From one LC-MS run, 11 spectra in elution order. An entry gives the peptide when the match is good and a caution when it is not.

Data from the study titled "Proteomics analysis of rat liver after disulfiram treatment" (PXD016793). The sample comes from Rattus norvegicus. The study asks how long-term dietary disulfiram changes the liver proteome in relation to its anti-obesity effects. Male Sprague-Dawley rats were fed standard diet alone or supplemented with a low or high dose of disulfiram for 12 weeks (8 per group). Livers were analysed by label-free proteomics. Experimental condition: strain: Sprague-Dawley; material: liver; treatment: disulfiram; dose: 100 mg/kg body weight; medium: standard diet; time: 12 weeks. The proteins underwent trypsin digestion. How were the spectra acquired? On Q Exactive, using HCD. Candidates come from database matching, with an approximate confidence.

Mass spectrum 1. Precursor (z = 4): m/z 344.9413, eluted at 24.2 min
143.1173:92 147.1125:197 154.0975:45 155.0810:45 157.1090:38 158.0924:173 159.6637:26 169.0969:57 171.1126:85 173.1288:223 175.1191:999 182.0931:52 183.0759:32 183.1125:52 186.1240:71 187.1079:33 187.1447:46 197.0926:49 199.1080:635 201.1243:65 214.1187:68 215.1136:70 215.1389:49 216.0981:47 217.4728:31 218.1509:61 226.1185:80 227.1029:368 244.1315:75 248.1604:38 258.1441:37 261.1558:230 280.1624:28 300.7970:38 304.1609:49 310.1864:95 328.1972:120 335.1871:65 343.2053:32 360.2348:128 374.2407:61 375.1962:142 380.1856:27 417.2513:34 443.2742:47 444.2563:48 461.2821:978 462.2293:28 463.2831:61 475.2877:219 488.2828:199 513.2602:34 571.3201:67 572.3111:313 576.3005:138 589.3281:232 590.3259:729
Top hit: unassigned

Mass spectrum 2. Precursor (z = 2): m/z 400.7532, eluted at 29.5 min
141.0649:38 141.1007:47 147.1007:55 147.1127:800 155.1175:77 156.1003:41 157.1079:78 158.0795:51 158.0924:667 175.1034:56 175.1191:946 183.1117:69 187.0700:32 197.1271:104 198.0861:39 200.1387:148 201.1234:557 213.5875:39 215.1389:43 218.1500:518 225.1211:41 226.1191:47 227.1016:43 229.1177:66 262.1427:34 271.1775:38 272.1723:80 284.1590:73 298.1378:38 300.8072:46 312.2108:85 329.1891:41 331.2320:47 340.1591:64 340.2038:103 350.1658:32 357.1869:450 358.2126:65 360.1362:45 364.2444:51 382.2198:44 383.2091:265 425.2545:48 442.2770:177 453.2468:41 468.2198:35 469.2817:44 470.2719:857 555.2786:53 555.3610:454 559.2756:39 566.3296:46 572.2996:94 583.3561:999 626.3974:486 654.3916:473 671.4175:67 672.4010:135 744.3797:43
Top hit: RAEILAK [35%]
Annotated peaks: 147.1127 y_1 | 218.1500 y_2 | 331.2320 y_3 | 357.1869 b_3 | 470.2719 b_4 | 583.3561 b_5 | 654.3916 b_6 | 200.1387 y_2-H2O | 201.1234 y_2-NH3 | 340.1591 b_3-NH3 | 453.2468 b_4-NH3 | 566.3296 b_5-NH3 | 329.1891 a_3 | 442.2770 a_4 | 555.3610 a_5 | 626.3974 a_6

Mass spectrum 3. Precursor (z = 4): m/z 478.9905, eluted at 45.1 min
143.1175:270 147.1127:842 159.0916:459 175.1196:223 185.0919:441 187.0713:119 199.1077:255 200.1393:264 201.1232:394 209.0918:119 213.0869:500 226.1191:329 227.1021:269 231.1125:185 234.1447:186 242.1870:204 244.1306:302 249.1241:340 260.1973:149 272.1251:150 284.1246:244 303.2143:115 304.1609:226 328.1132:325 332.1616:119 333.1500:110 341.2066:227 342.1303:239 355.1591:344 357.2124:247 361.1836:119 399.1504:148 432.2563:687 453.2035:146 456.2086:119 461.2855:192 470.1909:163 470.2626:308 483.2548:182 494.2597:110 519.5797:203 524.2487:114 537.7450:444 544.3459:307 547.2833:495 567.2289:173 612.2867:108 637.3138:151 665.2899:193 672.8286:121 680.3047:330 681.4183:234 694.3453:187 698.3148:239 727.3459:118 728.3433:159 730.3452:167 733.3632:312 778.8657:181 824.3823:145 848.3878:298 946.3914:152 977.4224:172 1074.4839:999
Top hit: unidentified

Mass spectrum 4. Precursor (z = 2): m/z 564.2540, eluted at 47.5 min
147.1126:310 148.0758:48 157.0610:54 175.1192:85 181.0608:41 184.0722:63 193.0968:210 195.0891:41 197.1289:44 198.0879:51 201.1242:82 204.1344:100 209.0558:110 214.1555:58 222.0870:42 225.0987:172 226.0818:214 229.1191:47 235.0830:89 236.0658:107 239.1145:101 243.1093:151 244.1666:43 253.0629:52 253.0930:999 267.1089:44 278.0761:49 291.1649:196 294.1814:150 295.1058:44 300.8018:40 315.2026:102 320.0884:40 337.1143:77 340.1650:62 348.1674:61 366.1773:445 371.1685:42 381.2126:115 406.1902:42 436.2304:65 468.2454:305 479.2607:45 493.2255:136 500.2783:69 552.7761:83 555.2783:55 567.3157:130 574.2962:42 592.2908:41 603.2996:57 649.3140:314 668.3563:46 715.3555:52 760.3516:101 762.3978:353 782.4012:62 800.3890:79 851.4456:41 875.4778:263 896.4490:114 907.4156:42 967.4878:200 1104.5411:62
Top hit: none found
Seems to contain ions of: NQQITHANNTVSSFK [z=3] - 147.1126 y_1 | 243.1093 b_2 | 294.1814 y_2 | 371.1685 b_3 | 381.2126 y_3 | 468.2454 y_4 | 567.3157 y_5 | 782.4012 y_7 | 896.4490 y_8 | 967.4878 y_9 | 1104.5411 y_10

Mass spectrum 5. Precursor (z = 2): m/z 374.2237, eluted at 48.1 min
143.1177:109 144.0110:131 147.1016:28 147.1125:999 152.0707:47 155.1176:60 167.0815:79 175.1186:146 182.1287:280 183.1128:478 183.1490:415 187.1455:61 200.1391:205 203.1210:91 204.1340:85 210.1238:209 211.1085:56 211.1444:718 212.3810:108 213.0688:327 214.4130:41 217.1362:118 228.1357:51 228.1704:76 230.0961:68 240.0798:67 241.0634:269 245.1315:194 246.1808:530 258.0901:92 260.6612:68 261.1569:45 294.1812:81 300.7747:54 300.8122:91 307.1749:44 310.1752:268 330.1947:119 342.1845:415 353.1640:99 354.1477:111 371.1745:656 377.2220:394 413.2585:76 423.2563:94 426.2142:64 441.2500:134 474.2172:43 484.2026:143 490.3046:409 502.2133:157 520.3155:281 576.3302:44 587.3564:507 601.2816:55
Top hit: unassigned

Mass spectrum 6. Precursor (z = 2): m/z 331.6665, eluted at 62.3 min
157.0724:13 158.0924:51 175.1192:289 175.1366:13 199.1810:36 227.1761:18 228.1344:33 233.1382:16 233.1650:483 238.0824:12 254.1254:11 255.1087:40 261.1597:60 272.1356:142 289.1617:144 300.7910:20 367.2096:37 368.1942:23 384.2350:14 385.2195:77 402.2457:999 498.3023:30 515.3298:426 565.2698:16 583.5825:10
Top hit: no peptide assigned

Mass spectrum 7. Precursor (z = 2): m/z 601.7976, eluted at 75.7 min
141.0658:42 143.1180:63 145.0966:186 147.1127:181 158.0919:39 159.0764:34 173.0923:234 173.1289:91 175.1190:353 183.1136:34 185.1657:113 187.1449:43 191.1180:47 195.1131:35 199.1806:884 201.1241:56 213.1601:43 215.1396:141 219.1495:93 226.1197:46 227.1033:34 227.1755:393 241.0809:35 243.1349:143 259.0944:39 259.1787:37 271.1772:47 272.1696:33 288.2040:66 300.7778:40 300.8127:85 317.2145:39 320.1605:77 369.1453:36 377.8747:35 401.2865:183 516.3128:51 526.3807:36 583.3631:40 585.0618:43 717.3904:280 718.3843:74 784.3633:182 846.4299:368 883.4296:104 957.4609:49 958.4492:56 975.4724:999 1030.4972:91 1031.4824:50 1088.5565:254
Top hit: TAFVNSC[Carbamidomethyl]YIK [60%]
Annotated peaks: 147.1127 y_1 | 784.3633 y_6 | 883.4296 y_7 | 1030.4972 y_8 | 173.0923 b_2 | 320.1605 b_3 | 145.0966 a_2
Likely co-fragmented peptide: ILEENSDLIR [z=2] - 175.1190 y_1 | 227.1755 b_2 | 288.2040 y_2 | 401.2865 y_3 | 516.3128 y_4 | 717.3904 y_6 | 846.4299 y_7 | 975.4724 y_8 | 1088.5565 y_9

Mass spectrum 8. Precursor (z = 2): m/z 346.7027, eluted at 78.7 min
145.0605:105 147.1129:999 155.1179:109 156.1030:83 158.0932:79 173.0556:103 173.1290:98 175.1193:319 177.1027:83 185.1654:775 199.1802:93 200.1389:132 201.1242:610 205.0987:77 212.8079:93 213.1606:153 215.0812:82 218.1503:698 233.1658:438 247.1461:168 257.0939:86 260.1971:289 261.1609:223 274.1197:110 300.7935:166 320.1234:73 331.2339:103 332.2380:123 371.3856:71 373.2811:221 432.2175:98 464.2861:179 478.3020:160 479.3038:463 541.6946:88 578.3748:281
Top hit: none found

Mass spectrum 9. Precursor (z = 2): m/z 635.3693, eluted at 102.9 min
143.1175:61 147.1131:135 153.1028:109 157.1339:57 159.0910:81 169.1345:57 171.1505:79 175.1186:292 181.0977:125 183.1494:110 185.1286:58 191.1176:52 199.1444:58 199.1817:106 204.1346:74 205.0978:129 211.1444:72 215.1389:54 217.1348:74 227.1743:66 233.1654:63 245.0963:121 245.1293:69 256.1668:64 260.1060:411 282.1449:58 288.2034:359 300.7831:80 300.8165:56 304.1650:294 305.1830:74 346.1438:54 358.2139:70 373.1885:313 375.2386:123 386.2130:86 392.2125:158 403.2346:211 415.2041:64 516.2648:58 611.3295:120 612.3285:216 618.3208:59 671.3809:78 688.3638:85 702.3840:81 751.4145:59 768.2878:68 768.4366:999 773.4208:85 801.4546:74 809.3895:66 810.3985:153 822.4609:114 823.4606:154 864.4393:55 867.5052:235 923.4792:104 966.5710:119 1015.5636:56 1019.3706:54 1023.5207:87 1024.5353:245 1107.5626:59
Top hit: FGVVVPPAVAGTR [95%]
Precursor mass error: -0.0 ppm; Source protein: Laforin (Epm2a, Q91XQ2)
Annotated peaks: 175.1186 y_1 | 671.3809 y_7 | 768.4366 y_8 | 867.5052 y_9 | 966.5710 y_10 | 205.0978 b_2 | 304.1650 b_3 | 403.2346 b_4 | 386.2130 y_4-H2O | 751.4145 y_8-NH3 | 375.2386 a_4 | 256.1668 internal-GVV

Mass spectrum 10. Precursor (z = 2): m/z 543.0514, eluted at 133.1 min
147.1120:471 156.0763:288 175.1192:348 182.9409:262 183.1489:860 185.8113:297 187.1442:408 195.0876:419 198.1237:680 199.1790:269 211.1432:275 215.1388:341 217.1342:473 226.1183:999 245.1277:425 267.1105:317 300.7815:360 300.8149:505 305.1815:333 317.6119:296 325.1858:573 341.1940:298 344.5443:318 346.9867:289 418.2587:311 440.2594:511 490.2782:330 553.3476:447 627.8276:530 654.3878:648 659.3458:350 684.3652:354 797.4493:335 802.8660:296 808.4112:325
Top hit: unknown

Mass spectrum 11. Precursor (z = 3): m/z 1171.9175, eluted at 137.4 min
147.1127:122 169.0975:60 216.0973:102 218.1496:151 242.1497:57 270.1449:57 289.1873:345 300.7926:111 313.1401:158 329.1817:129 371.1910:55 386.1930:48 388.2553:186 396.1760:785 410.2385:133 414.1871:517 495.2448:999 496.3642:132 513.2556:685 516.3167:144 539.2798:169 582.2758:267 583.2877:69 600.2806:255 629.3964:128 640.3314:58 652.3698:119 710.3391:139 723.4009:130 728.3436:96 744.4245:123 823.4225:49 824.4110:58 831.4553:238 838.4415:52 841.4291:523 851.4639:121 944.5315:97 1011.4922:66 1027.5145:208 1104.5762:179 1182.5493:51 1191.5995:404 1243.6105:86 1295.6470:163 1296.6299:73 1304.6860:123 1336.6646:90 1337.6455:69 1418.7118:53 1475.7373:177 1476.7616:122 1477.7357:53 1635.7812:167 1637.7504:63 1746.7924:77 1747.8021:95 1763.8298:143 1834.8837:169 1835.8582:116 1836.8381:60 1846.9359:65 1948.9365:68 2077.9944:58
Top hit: no confident match